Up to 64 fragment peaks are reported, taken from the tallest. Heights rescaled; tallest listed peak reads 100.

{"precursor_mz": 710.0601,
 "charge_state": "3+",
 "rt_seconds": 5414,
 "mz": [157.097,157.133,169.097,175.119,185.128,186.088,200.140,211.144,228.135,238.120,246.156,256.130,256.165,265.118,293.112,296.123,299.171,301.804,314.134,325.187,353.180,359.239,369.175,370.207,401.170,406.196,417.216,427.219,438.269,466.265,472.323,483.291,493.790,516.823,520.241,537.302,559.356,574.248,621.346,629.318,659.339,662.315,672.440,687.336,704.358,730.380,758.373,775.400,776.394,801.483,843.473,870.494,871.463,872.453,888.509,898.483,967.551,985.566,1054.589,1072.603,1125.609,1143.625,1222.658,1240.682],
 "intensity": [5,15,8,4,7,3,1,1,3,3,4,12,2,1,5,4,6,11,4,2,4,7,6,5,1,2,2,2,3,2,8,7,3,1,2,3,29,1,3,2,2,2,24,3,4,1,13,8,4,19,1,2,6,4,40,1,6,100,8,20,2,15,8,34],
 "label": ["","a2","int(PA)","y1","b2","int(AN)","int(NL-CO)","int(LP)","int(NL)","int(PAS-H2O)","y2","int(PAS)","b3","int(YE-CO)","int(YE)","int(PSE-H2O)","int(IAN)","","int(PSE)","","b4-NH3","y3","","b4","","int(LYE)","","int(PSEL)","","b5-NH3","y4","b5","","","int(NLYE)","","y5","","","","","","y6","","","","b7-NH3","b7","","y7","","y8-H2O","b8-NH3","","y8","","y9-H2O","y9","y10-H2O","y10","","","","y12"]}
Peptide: AIANLYELPASPSELSLIAR
Confidence: 0.99
Other contenders: -
PTMs: none; Chemical formula: C96H158N24O30; Mass error: +0.4 ppm; Protein match: Diphosphomevalonate decarboxylase (SMACR_03607, A0A8S8ZZ78); Residues: 135-154; Taxon: Sordaria macrospora; Stretches of unproven order: A1-I2, Y6-E7, P9-A10

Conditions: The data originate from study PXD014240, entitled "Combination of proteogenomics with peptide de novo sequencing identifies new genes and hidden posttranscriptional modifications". The specimen is from Sordaria macrospora. Experimental condition: strain: R19027 (wild type); genotype: wild type; genome: PRJNA391581; material: mycelium; time: 7 days; medium: BMM liquid medium; method: trypsin digestion, pH 8. Cleaved with trypsin.